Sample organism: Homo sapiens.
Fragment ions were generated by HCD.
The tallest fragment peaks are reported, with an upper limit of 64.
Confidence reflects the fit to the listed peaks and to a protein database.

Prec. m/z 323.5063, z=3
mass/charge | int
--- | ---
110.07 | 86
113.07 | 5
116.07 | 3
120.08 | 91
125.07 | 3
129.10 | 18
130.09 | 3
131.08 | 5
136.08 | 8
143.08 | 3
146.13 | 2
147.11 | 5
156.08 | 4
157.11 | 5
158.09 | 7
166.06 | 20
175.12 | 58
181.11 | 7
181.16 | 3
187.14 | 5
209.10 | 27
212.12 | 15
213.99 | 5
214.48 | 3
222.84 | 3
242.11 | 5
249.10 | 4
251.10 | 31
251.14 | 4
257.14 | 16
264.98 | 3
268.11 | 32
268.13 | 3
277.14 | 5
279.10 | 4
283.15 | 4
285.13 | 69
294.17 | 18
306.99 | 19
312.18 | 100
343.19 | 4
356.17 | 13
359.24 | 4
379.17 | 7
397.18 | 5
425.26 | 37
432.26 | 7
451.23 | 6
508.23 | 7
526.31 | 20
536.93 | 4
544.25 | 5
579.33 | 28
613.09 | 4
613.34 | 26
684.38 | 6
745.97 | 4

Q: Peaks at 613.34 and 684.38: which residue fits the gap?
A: The residue matching the gap of 71.04 is alanine (A), residue mass 71.04.

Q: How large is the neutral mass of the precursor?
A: 967.497 Da, obtained as 3 × (m/z − 1.00728).

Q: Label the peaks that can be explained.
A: y1 175.12 | y2 312.18 | y3 425.26 | y4 526.31 | y5 613.34 | y6 684.38 | b2 285.13 | b3 356.17 | b5 544.25 | y1-18 157.11 | y1-17 158.09 | y2-18 294.17 | a2 257.14 | int(HA-28) 181.11 | int(HA) 209.10 | int(HAST) 397.18 | immonium H 110.07 | immonium F 120.08

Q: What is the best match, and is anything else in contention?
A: FHASTLHR
Certainty: confident

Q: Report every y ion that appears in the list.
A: y1, y2, y3, y4, y5 and y6.

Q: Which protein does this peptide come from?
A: Eukaryotic translation initiation factor 3 subunit A (EIF3A, Q14152), residues 291 to 298.

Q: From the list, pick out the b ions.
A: b2, b3 and b5.